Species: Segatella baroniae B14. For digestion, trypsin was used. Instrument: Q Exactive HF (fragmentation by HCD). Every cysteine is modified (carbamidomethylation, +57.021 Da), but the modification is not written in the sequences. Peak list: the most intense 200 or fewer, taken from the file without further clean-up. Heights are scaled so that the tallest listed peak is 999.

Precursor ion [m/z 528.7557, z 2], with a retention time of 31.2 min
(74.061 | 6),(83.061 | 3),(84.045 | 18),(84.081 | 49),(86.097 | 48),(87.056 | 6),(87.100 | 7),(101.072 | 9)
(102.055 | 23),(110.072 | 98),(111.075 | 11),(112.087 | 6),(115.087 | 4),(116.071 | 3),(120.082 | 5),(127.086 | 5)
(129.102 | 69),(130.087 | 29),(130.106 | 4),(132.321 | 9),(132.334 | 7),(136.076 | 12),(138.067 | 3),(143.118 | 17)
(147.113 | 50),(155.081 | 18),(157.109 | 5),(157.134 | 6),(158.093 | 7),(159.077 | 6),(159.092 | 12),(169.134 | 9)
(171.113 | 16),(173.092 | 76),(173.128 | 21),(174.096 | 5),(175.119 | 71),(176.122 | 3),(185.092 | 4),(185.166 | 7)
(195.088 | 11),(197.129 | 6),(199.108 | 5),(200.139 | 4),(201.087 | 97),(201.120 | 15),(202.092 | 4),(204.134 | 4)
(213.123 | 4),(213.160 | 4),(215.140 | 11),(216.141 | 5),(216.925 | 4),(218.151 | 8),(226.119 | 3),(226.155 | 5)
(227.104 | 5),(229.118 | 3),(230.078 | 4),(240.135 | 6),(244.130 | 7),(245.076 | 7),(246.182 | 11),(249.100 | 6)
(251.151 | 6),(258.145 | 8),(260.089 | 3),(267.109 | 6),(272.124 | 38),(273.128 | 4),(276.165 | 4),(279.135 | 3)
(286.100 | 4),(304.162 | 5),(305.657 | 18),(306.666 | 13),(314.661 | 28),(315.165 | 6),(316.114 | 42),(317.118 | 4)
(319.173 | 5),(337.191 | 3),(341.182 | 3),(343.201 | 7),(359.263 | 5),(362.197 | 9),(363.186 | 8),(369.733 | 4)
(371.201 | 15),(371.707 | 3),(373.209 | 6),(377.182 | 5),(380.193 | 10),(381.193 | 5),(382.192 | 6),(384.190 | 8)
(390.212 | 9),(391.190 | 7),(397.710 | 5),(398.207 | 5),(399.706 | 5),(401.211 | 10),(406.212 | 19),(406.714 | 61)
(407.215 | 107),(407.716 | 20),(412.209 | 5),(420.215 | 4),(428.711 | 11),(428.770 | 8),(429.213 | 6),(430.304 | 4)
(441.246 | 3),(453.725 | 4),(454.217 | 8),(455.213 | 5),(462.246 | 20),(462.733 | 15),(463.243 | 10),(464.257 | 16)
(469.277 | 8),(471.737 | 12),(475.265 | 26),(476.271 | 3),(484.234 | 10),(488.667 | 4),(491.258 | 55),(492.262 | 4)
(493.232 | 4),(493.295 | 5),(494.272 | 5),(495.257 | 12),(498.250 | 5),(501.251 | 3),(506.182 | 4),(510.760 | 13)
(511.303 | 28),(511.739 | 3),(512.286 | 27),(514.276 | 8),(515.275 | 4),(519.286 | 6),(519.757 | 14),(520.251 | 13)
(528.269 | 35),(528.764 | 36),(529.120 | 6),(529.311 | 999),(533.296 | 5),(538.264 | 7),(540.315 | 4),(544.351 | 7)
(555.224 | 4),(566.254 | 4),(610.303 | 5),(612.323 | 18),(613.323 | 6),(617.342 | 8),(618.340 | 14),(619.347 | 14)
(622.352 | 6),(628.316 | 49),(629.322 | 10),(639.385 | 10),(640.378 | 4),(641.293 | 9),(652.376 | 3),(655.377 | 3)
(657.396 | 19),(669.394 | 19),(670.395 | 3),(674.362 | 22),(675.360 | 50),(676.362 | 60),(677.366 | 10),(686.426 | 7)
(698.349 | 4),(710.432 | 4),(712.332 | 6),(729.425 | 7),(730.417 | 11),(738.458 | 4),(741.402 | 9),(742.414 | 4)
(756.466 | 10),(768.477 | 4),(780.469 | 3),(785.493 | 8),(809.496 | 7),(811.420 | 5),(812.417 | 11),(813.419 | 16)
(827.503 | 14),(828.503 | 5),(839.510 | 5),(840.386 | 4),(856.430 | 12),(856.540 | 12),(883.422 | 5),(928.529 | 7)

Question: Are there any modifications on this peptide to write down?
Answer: No modifications to list.

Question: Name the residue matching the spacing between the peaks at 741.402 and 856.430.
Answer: They sit 115.028 apart, and that matches aspartate (D) (residue mass 115.027).

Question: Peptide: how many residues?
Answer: A total of 9 residues.

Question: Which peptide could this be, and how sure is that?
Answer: AEDLHTNTR
Probability correct: 99%
Other possibilities: -

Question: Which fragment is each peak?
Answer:
ion	m/z
y1 +R	175.119
y2 +T	276.165
y3 +N	390.212
y4 +T	491.258
y5 +H	628.316
y5(2+)	314.661
y6 +L	741.402
y6(2+)	371.201
y7 +D	856.430
y7(2+)	428.711
y8(2+) +E	493.232
b2 +AE	201.087
b3 +D	316.114
b5 +LH	566.254
y1-18	157.109
y1-17	158.093
y5-18	610.303
y5-18(2+)	305.657
y6-18(2+)	362.197
y8-18(2+)	484.234
a2	173.092
a5	538.264
precursor-18(2+)	519.757
precursor-17(2+)	520.251
imm T	74.061
imm E-18	84.045
imm L/I	86.097
imm N	87.056
imm E	102.055
imm H	110.072
imm R-17	112.087
imm L/I+i	87.100
imm H+i	111.075
a2+i	174.096
y1+i	176.122
b2+i	202.092
y5(2+)+i	315.165
b3+i	317.118
y7(2+)+i	429.213
y4+i	492.262
y5+i	629.322

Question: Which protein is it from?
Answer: Putative response regulator (PBR_0118, D8DXT5), residues 53 to 61.

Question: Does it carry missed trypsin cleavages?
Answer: No missed cleavages.

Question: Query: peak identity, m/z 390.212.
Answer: The ion y3 gives the peak at m/z 390.212; it corresponds to the last 3 residues (NTR), charge 1+.